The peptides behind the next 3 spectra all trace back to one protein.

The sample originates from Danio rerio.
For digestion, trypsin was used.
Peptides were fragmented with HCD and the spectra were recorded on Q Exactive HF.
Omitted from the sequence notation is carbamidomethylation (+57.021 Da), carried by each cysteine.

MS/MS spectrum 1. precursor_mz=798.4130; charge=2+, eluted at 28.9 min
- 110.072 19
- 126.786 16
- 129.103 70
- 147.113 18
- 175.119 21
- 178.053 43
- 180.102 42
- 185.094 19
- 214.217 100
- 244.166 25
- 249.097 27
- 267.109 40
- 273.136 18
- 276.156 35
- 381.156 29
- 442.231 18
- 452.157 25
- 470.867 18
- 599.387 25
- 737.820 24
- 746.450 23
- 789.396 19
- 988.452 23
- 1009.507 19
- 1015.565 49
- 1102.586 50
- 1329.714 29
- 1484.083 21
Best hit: EHNISPGDFPNLKK (99%)
Matched peaks:
- 110.072 19 "imm. H"
- 126.786 16 "unknown"
- 129.103 70 "y1-18"
- 147.113 18 "y1"
- 175.119 21 "unknown"
- 178.053 43 "unknown"
- 180.102 42 "unknown"
- 185.094 19 "unknown"
- 214.217 100 "unknown"
- 244.166 25 "unknown"
- 249.097 27 "b2-18"
- 267.109 40 "b2"
- 273.136 18 "unknown"
- 276.156 35 "unknown"
- 381.156 29 "b3"
- 442.231 18 "unknown"
- 452.157 25 "unknown"
- 470.867 18 "unknown"
- 599.387 25 "y5"
- 737.820 24 "unknown"
- 746.450 23 "y6"
- 789.396 19 "p-18^2"
- 988.452 23 "unknown"
- 1009.507 19 "unknown"
- 1015.565 49 "y9"
- 1102.586 50 "y10"
- 1329.714 29 "y12"
- 1484.083 21 "unknown"

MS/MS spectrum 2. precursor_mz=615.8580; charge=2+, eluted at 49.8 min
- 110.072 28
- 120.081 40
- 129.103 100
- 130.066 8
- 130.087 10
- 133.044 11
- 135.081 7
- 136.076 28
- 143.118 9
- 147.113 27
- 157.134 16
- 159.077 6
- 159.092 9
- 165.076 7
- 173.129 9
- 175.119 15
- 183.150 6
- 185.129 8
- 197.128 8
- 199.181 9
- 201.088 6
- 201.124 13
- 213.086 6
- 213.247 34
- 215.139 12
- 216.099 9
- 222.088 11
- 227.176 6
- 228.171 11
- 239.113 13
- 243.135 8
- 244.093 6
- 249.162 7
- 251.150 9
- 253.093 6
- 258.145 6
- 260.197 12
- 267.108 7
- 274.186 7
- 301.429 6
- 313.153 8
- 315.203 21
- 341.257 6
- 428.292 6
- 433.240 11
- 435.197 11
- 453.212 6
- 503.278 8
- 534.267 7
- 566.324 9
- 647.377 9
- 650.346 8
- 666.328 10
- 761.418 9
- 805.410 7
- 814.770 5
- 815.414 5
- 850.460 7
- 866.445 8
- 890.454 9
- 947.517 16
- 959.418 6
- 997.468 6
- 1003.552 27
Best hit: VKLEGFELPAK (99%)
Matched peaks:
- 110.072 28 "unknown"
- 120.081 40 "imm. F"
- 129.103 100 "y1-18"
- 130.066 8 "unknown"
- 130.087 10 "y1-17"
- 133.044 11 "unknown"
- 135.081 7 "unknown"
- 136.076 28 "unknown"
- 143.118 9 "unknown"
- 147.113 27 "y1"
- 157.134 16 "unknown"
- 159.077 6 "unknown"
- 159.092 9 "unknown"
- 165.076 7 "unknown"
- 173.129 9 "unknown"
- 175.119 15 "unknown"
- 183.150 6 "unknown"
- 185.129 8 "unknown"
- 197.128 8 "unknown"
- 199.181 9 "unknown"
- 201.088 6 "unknown"
- 201.124 13 "y2-17"
- 213.086 6 "unknown"
- 213.247 34 "unknown"
- 215.139 12 "unknown"
- 216.099 9 "unknown"
- 222.088 11 "unknown"
- 227.176 6 "unknown"
- 228.171 11 "b2"
- 239.113 13 "unknown"
- 243.135 8 "unknown"
- 244.093 6 "unknown"
- 249.162 7 "unknown"
- 251.150 9 "unknown"
- 253.093 6 "unknown"
- 258.145 6 "unknown"
- 260.197 12 "unknown"
- 267.108 7 "unknown"
- 274.186 7 "unknown"
- 301.429 6 "unknown"
- 313.153 8 "unknown"
- 315.203 21 "y3"
- 341.257 6 "b3"
- 428.292 6 "y4"
- 433.240 11 "unknown"
- 435.197 11 "unknown"
- 453.212 6 "unknown"
- 503.278 8 "unknown"
- 534.267 7 "unknown"
- 566.324 9 "y10^2"
- 647.377 9 "unknown"
- 650.346 8 "unknown"
- 666.328 10 "unknown"
- 761.418 9 "y7"
- 805.410 7 "unknown"
- 814.770 5 "unknown"
- 815.414 5 "unknown"
- 850.460 7 "unknown"
- 866.445 8 "unknown"
- 890.454 9 "y8"
- 947.517 16 "unknown"
- 959.418 6 "unknown"
- 997.468 6 "unknown"
- 1003.552 27 "y9"

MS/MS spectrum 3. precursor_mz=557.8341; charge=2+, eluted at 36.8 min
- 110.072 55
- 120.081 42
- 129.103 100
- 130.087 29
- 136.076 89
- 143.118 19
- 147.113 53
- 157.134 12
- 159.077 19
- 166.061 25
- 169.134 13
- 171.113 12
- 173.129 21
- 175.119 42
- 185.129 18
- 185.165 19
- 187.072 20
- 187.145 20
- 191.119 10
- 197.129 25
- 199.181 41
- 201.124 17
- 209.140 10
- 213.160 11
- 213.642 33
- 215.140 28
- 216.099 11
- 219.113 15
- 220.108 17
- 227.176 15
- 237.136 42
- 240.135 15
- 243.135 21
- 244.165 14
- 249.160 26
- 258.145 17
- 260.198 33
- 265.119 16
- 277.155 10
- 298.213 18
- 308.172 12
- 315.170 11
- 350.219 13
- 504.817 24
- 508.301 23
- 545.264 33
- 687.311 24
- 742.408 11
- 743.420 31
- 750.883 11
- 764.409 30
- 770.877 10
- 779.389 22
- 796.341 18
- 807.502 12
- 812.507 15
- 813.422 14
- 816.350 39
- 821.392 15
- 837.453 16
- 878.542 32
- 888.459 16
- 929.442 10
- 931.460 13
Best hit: VHAYIISALK (98%)
Matched peaks:
- 110.072 55 "imm. H"
- 120.081 42 "unknown"
- 129.103 100 "y1-18"
- 130.087 29 "y1-17"
- 136.076 89 "imm. Y"
- 143.118 19 "unknown"
- 147.113 53 "y1"
- 157.134 12 "unknown"
- 159.077 19 "unknown"
- 166.061 25 "unknown"
- 169.134 13 "unknown"
- 171.113 12 "unknown"
- 173.129 21 "unknown"
- 175.119 42 "unknown"
- 185.129 18 "unknown"
- 185.165 19 "unknown"
- 187.072 20 "unknown"
- 187.145 20 "unknown"
- 191.119 10 "unknown"
- 197.129 25 "unknown"
- 199.181 41 "unknown"
- 201.124 17 "unknown"
- 209.140 10 "a2"
- 213.160 11 "unknown"
- 213.642 33 "unknown"
- 215.140 28 "unknown"
- 216.099 11 "unknown"
- 219.113 15 "unknown"
- 220.108 17 "unknown"
- 227.176 15 "unknown"
- 237.136 42 "b2"
- 240.135 15 "unknown"
- 243.135 21 "unknown"
- 244.165 14 "unknown"
- 249.160 26 "unknown"
- 258.145 17 "unknown"
- 260.198 33 "y2"
- 265.119 16 "unknown"
- 277.155 10 "unknown"
- 298.213 18 "unknown"
- 308.172 12 "b3"
- 315.170 11 "unknown"
- 350.219 13 "unknown"
- 504.817 24 "unknown"
- 508.301 23 "y9^2"
- 545.264 33 "unknown"
- 687.311 24 "unknown"
- 742.408 11 "unknown"
- 743.420 31 "unknown"
- 750.883 11 "unknown"
- 764.409 30 "unknown"
- 770.877 10 "unknown"
- 779.389 22 "unknown"
- 796.341 18 "unknown"
- 807.502 12 "y7"
- 812.507 15 "unknown"
- 813.422 14 "unknown"
- 816.350 39 "unknown"
- 821.392 15 "unknown"
- 837.453 16 "b8-18"
- 878.542 32 "y8"
- 888.459 16 "unknown"
- 929.442 10 "unknown"
- 931.460 13 "unknown"

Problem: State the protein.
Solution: EH domain-containing protein 1a isoform X1 (ehd1a, A0AC58H618).

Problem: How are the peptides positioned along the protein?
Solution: VHAYIISALK (304-313), EHNISPGDFPNLKK (343-356), VKLEGFELPAK (508-518).

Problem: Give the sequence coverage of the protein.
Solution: Coverage: 35 of 533 residues, 7%.